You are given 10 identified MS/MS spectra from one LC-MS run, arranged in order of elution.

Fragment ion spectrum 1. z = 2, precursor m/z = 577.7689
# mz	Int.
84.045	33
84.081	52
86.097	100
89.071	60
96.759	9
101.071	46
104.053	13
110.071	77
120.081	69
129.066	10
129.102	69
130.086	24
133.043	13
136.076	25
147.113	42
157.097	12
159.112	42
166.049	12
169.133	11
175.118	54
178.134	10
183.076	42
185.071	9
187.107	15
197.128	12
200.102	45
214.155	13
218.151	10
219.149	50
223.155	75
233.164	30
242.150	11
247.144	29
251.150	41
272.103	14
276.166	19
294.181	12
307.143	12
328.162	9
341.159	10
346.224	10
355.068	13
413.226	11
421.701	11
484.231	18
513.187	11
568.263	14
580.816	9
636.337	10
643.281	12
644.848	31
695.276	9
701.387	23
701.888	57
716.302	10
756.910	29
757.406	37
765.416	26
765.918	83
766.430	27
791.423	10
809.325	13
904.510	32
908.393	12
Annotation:
* 120.081 = imm F
* 175.118 = y1
* 219.149 = a2
* 247.144 = b2
* 276.166 = y2
* 809.325 = y7
* 908.393 = y8
Rank 1: VFVDTDSDTR (0.90)
Calculated mass: 1153.5251 Da
Cleavages seen: 4 of 9
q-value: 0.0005
Source protein: Uridine kinase (TRIADDRAFT_20888, B3RNF1)
Measured neutral mass: 1153.523 Da
Order taken from the database: V1-F2, D4-D8

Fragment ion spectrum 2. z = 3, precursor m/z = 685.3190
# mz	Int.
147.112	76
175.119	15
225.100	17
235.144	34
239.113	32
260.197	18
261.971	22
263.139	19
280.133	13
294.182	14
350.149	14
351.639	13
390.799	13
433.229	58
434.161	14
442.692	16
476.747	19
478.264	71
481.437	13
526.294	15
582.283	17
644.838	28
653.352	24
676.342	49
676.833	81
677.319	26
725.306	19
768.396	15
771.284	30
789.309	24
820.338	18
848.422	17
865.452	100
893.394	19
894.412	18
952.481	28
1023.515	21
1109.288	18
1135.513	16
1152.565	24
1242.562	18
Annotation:
* 865.452 = y7
* 676.833 = y12++
* 147.112 = y1
* 433.229 = y7++
* 771.284 = b7-H2O
* 952.481 = y8
* 789.309 = b7
* 1152.565 = y10
* 1023.515 = y9
* 725.306 = b7-CH4SO
* 476.747 = y8++
* 848.422 = y7-NH3
* 582.283 = int(PNQIE)
* 225.100 = b2
* 442.692 = b8-H2O++
* 768.396 = y6
* 526.294 = y4
* 351.639 = b6++
Rank 1: HSLM[+15.9949]GC[+57.0215]SIEASPNQIEHK (0.99)
Calculated mass: 2052.9357 Da
Cleavages seen: 10 of 17
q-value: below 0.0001
Source protein: Calpain-3 (TRIADDRAFT_63582, B3RJS5)
Measured neutral mass: 2052.935 Da
Order taken from the database: H1-S2, L3-C6, N13-Q14, I15-H17

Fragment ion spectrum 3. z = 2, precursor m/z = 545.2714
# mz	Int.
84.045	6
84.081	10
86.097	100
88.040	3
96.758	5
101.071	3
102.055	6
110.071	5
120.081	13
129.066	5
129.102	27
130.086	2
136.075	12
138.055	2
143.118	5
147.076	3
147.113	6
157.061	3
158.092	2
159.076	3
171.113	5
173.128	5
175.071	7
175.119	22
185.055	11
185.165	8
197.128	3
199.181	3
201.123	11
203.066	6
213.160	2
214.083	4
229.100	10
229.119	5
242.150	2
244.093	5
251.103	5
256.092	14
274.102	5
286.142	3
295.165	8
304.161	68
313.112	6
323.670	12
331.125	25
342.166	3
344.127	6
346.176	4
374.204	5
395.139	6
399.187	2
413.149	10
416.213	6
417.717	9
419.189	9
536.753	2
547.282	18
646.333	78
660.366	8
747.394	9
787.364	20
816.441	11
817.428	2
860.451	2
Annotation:
* 86.097 = imm L/I
* 646.333 = y5
* 331.125 = b4
* 175.119 = y1
* 256.092 = b3-H2O
* 323.670 = y5++
* 816.441 = y7
* 185.055 = b2-H2O
* 175.071 = a2
* 203.066 = b2
* 313.112 = b4-H2O
* 143.118 = int(GL-CO)
* 171.113 = int(GL)
* 274.102 = b3
* 129.066 = int(AG)
* 101.071 = int(AG-CO)
* 88.040 = a1
* 159.076 = int(SA)
* 242.150 = int(AGL)
* 536.753 = p-NH3++
* 158.092 = y1-NH3
Rank 1: DSAGLPLTC[+57.0215]R (0.99)
Calculated mass: 1088.5284 Da
Cleavages seen: 5 of 9
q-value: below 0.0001
Source protein: Thioredoxin domain-containing protein (TRIADDRAFT_49888, B3RP43)
Measured neutral mass: 1088.528 Da
Order taken from the database: D1-S2, P6-C9

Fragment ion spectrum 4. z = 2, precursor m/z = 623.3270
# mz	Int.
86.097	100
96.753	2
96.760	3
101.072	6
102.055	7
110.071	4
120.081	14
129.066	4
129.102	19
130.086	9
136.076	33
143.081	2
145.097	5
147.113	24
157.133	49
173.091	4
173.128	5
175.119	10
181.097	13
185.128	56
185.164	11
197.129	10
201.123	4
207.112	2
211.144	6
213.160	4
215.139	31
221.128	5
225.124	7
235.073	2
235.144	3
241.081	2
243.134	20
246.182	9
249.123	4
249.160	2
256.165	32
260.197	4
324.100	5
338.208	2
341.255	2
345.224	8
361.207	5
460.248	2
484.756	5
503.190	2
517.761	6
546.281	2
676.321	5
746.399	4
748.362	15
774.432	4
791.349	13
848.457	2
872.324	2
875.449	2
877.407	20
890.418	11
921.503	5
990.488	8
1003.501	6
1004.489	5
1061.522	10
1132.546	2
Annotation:
* 86.097 = imm L/I
* 185.128 = b2
* 157.133 = a2
* 256.165 = b3
* 215.139 = int(LE-CO)
* 147.113 = y1
* 243.134 = int(LE)
* 877.407 = y7
* 129.102 = y1-H2O
* 748.362 = y6
* 1061.522 = y9
* 246.182 = y2
* 130.086 = y1-NH3
* 990.488 = y8
* 102.055 = imm E
* 225.124 = int(LE-H2O)
* 361.207 = y3
* 143.081 = int(AA)
* 503.190 = int(C[+57.0215]NLD)
Rank 1: LAALEC[+57.0215]NLDVK (0.99)
Calculated mass: 1244.6435 Da
Cleavages seen: 7 of 10
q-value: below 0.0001
Source protein: FERM domain-containing protein (TRIADDRAFT_19795, B3RHY4)
Measured neutral mass: 1244.639 Da
Order taken from the database: L1-A2, C6-L8

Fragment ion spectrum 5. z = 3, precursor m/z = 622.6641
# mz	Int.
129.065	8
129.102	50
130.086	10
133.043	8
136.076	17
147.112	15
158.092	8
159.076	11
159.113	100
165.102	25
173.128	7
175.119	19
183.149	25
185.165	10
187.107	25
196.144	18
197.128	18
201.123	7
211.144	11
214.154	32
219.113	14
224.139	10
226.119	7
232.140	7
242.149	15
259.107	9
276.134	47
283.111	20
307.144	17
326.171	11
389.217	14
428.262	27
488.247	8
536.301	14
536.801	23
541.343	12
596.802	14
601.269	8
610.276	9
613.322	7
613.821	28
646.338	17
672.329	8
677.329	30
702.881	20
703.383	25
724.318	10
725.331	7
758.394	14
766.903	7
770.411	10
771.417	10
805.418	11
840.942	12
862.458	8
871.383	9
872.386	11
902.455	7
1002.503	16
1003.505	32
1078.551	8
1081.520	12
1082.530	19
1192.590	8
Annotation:
* 159.113 = a2
* 129.102 = y1-H2O
* 677.329 = y6
* 703.383 = y13++ iso1
* 187.107 = b2
* 702.881 = y13++
* 646.338 = y12++
* 307.144 = y2
* 147.112 = y1
* 758.394 = y14-NH3++
* 389.217 = int(FQL)
* 596.802 = y11++
* 805.418 = y7
* 771.417 = b7-NH3
* 770.411 = b7-H2O
* 130.086 = y1-NH3
* 1078.551 = y10
* 133.043 = imm C(cam)
* 1192.590 = y11
* 766.903 = y14++
Rank 1: SVFQLVNSSVKPSSVC[+57.0215]K (0.99)
Calculated mass: 1864.9717 Da
Cleavages seen: 10 of 16
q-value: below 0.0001
Source protein: Prosaposin (TRIADDRAFT_64348, B3SAT1)
Measured neutral mass: 1864.970 Da
Order taken from the database: S1-V2, S8-V10, P12-V15
Another precursor seems to contribute: M[+15.9949]YDDDKPIFNC[+57.0215]FQR (3+, m/z 622.27): y1 175.119, y4 610.276, y5 724.318, y6 871.383, y8 1081.520

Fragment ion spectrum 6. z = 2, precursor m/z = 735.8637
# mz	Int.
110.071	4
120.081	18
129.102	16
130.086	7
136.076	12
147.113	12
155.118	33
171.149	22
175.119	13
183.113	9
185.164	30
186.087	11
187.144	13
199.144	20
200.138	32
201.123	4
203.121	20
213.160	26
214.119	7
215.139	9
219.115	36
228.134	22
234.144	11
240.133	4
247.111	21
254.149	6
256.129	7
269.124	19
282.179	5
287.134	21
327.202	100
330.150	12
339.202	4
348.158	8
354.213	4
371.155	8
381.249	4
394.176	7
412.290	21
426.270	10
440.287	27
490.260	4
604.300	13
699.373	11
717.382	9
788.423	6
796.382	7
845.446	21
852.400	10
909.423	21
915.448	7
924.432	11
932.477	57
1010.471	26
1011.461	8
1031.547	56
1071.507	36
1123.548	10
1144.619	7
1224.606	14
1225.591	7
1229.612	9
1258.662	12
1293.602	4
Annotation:
* 1071.507 = y8
* 287.134 = b3
* 269.124 = b3-H2O
* 120.081 = imm F
* 175.119 = y1
* 136.076 = imm Y
* 186.087 = b2
* 924.432 = y7
* 796.382 = y6
Rank 1: ANTIFQEDTIYR (0.90)
Calculated mass: 1469.7151 Da
Cleavages seen: 6 of 11
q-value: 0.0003
Source protein: Acetyl-CoA carboxylase (TRIADDRAFT_22916, B3RSH2)
Measured neutral mass: 1469.713 Da
Order taken from the database: A1-N2, E7-Y11

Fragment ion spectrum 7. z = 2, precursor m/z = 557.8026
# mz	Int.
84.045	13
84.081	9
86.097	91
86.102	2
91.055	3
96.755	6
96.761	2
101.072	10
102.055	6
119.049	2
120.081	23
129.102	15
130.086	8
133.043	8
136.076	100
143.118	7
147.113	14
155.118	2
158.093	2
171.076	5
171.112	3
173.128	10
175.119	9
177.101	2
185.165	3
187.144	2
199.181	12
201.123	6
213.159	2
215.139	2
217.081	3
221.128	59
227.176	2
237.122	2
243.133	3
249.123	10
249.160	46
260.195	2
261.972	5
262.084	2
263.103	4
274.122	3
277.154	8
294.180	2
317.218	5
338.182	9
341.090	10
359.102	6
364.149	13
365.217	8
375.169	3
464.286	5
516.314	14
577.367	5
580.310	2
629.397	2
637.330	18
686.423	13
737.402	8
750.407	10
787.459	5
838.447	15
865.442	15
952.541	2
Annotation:
* 136.076 = imm Y
* 86.097 = imm L/I
* 249.160 = a2
* 120.081 = imm F
* 838.447 = y7
* 129.102 = y1-H2O
* 147.113 = y1
* 84.081 = imm K-NH3
* 130.086 = y1-NH3
* 365.217 = y3
* 277.154 = b2
* 737.402 = y6
* 133.043 = imm C(cam)
* 143.118 = int(VA-CO)
* 577.367 = y5
* 464.286 = y4
* 171.112 = int(VA)
* 274.122 = int(C[+57.0215]L)
* 185.165 = int(LV-CO)
* 375.169 = int(LTC[+57.0215])
* 262.084 = int(TC[+57.0215])
* 215.139 = int(LT)
* 294.180 = y2
* 187.144 = int(LT-CO)
* 213.159 = int(LV)
Rank 1: YLTC[+57.0215]LVAFK (0.99)
Calculated mass: 1113.5893 Da
Cleavages seen: 7 of 8
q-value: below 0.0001
Source protein: long-chain-fatty-acid--CoA ligase (TRIADDRAFT_49993, B3RRR3)
Measured neutral mass: 1113.591 Da
Order taken from the database: Y1-L2
Another precursor seems to contribute: TFDLGIEYR (2+, m/z 557.28): y1 175.119, b2 249.123, y2 338.182, b3 364.149, y4 580.310, y5 637.330, y6 750.407, y7 865.442

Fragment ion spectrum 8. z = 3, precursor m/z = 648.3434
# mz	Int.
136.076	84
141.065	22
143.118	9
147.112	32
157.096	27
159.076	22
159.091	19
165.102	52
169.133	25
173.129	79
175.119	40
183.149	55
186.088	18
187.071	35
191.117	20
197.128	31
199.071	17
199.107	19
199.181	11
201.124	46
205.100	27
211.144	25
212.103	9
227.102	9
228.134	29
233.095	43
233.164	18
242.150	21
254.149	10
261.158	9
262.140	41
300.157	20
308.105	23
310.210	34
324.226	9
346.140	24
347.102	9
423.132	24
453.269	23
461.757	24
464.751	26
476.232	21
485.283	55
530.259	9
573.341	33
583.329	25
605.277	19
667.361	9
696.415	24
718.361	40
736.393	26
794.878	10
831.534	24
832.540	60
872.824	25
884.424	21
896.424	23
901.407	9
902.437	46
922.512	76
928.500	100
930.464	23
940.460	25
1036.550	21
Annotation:
* 928.500 = y8
* 902.437 = b9
* 262.140 = y2
* 718.361 = y6
* 187.071 = b2
* 147.112 = y1
* 464.751 = y8++
* 453.269 = int(PILE)
* 159.076 = a2
* 884.424 = b9-H2O
* 476.232 = y4
* 605.277 = y5
* 324.226 = int(LPI)
* 667.361 = int(PILEVD)
Rank 1: ADGKTPFGQLPILEVDDK (0.90)
Calculated mass: 1942.0048 Da
Cleavages seen: 8 of 17
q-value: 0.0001
Source protein: Uncharacterized protein (TRIADDRAFT_37628, B3RW70)
Measured neutral mass: 1942.008 Da
Order taken from the database: A1-D2, G3-Q9, P11-I12, V15-D16

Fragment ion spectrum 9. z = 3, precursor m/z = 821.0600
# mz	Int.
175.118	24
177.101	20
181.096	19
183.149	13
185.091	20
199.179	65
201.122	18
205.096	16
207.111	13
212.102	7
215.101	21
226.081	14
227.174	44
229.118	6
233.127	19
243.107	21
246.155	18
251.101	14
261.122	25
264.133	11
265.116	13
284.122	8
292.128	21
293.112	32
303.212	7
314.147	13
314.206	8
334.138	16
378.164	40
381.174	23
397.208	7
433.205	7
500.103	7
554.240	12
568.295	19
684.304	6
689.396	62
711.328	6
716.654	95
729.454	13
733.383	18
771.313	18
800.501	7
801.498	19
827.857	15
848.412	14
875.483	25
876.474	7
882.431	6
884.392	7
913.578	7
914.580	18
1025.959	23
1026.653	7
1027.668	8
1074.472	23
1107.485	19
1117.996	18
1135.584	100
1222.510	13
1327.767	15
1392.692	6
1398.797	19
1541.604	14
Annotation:
* 716.654 = y20+++
* 199.179 = a2
* 227.174 = b2
* 175.118 = y1
* 1025.959 = y19++
* 1074.472 = y20++
* 381.174 = int(PPAD)
* 1107.485 = y10
* 733.383 = y6
* 246.155 = y2
* 771.313 = y14++
* 1117.996 = y21++
* 827.857 = y15++
* 1541.604 = y14
* 848.412 = y7
* 1222.510 = y11
* 554.240 = y10++
* 284.122 = int(PAD)
* 314.206 = b3
* 884.392 = y16++
* 397.208 = int(PADI)
Rank 1: ILSPPADILGMMDSGDDTEKEAR (0.99)
Calculated mass: 2460.1512 Da
Cleavages seen: 12 of 22
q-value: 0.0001
Source protein: Aminopeptidase (TRIADDRAFT_63983, B3S0G8)
Measured neutral mass: 2460.158 Da
Order taken from the database: P5-D7, G10-M12, S14-D16, T18-E21

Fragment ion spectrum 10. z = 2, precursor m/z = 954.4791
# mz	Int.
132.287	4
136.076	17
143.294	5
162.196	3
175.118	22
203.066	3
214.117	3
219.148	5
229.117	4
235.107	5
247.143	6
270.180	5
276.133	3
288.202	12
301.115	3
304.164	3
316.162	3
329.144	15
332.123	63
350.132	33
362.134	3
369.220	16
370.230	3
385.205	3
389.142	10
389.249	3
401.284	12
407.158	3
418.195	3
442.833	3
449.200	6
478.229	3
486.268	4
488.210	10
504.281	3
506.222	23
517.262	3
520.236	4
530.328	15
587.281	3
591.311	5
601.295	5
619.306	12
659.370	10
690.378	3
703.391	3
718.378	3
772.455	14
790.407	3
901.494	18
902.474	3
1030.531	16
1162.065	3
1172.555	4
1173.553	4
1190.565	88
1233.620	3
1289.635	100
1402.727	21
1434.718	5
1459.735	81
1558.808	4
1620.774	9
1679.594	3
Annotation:
* 1289.635 = y10
* 1190.565 = y9
* 1459.735 = y12
* 332.123 = b3-H2O
* 350.132 = b3
* 506.222 = b5
* 175.118 = y1
* 1402.727 = y11
* 901.494 = y7
* 1030.531 = y8
* 530.328 = y4
* 772.455 = y6
* 619.306 = b6
* 288.202 = y2
* 401.284 = y3
* 659.370 = y5
* 488.210 = b5-H2O
* 247.143 = int(FV)
* 449.200 = b4
* 601.295 = b6-H2O
* 219.148 = int(FV-CO)
* 235.107 = int(SF)
* 270.180 = int(VGI)
* 591.311 = a6
* 1558.808 = y13
* 1173.553 = y9-NH3
* 1172.555 = y9-H2O
* 478.229 = a5
* 718.378 = b7
* 304.164 = int(FVG)
* 690.378 = a7
* 587.281 = y9-NH3++
* 203.066 = b2
Rank 1: DSFVGIVC[+57.0215]EELEEIIR (0.99)
Calculated mass: 1906.9346 Da
Cleavages seen: 14 of 15
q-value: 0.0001
Source protein: Vinculin (TRIADDRAFT_52110, B3RLT1)
Measured neutral mass: 1906.944 Da
Order taken from the database: D1-S2

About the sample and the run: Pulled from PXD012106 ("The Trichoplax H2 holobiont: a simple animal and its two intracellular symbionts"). Biological source: Trichoplax sp. H2. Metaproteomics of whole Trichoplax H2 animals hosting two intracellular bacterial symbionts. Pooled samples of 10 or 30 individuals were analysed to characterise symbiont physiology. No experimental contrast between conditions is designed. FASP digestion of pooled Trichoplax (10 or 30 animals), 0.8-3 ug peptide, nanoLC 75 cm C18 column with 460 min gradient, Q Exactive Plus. Conditions of this sample: material: whole animals. The protein sample was treated with trypsin for digestion. Spectra were acquired by HCD fragmentation.